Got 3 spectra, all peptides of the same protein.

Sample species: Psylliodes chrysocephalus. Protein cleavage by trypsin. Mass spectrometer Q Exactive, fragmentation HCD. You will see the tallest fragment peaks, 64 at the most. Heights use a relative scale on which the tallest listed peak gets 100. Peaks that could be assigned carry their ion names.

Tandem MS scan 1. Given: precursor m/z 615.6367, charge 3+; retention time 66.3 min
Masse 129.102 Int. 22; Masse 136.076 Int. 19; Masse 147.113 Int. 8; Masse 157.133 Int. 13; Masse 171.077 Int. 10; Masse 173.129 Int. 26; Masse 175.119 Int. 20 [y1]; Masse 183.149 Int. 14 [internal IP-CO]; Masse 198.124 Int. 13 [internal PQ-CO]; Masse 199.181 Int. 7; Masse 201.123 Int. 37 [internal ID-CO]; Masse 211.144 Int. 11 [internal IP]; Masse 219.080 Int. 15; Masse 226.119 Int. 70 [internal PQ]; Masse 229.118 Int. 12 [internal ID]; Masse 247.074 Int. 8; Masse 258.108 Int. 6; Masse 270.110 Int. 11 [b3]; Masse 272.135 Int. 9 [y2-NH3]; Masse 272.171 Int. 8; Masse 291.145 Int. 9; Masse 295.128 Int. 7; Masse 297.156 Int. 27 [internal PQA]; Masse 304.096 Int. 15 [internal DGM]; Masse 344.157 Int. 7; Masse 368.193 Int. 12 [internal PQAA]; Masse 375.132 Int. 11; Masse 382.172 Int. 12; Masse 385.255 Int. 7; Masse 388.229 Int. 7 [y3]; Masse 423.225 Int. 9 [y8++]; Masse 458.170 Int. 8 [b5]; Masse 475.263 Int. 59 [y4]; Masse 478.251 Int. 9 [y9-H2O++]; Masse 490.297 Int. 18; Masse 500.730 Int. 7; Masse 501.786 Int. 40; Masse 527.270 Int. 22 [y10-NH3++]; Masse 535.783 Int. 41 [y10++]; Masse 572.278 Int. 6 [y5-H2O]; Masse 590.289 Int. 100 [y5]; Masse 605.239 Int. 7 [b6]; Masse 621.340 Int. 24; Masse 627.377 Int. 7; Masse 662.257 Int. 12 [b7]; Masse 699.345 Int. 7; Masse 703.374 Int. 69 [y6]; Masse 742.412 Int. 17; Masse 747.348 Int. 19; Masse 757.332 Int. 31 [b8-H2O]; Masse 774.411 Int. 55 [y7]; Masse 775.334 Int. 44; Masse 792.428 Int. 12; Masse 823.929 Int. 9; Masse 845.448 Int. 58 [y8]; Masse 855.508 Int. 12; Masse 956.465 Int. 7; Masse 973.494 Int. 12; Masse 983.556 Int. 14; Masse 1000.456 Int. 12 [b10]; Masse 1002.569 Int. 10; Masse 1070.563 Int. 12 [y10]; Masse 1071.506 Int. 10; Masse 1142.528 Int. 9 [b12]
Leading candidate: GPDGMFGIPQAAIDSVNR (99%)

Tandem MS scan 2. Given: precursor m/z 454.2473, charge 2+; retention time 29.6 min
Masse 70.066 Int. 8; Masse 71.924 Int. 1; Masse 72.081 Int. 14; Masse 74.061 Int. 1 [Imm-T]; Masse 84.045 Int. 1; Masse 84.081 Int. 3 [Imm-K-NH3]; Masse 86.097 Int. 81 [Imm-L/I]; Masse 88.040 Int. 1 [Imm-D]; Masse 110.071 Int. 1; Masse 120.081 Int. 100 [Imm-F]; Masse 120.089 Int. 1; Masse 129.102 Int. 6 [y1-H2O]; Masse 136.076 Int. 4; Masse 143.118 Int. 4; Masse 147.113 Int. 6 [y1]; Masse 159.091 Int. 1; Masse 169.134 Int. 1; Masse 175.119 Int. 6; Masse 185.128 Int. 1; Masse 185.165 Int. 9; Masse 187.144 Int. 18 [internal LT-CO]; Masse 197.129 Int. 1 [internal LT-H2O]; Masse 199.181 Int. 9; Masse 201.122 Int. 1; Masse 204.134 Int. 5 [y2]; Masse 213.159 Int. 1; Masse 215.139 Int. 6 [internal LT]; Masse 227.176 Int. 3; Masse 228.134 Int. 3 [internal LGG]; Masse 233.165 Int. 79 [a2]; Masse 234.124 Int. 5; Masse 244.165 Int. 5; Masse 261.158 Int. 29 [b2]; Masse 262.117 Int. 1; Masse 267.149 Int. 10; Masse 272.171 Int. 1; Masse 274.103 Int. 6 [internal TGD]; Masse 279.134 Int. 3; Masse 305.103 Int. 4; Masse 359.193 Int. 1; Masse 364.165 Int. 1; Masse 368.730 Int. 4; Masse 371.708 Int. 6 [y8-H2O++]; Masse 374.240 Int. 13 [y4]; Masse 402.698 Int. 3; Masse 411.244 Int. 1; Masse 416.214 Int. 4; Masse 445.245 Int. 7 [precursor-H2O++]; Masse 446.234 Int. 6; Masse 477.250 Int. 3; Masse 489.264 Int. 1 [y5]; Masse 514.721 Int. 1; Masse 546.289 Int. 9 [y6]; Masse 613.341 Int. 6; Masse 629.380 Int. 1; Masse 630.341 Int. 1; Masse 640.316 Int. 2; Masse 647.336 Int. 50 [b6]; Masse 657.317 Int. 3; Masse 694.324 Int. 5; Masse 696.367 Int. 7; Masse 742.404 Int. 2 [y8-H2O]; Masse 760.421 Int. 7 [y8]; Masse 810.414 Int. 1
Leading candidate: FLTGDLGGK (99%)

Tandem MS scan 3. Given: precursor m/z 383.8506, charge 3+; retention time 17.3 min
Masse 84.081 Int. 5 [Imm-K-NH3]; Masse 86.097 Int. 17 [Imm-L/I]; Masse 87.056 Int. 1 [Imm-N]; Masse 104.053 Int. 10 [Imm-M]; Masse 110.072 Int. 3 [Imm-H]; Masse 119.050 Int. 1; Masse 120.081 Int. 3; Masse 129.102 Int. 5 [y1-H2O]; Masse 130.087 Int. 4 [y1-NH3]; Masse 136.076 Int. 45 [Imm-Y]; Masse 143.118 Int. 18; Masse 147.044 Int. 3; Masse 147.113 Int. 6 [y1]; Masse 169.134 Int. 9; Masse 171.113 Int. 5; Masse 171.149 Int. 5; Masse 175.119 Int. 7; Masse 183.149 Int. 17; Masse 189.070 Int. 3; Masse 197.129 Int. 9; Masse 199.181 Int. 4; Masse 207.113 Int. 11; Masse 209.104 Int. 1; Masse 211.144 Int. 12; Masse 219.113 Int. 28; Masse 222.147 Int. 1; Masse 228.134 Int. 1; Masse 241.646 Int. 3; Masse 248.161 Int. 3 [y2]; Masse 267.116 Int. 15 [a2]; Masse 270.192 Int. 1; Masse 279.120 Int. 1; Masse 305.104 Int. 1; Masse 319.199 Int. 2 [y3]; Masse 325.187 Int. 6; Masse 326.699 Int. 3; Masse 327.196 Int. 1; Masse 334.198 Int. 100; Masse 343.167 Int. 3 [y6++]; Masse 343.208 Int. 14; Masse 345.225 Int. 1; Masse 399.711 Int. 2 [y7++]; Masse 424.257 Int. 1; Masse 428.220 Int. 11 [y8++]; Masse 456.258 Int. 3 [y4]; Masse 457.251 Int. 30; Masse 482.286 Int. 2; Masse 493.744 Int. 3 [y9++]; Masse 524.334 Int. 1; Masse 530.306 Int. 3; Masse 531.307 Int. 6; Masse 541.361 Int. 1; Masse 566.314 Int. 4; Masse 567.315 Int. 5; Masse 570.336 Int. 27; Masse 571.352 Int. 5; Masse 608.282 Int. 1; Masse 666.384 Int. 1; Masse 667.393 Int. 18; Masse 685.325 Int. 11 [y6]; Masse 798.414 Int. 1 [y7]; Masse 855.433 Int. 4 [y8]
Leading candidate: YMGLNDHATK (99%)

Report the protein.
Isocitrate dehydrogenase [NAD] subunit, mitochondrial (PSYICH_LOCUS1869, A0A9P0CB02).

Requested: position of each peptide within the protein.
GPDGMFGIPQAAIDSVNR (95-112), YMGLNDHATK (338-347), FLTGDLGGK (361-369).

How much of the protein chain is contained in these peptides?
Out of 386 residues, 37; that is 10%.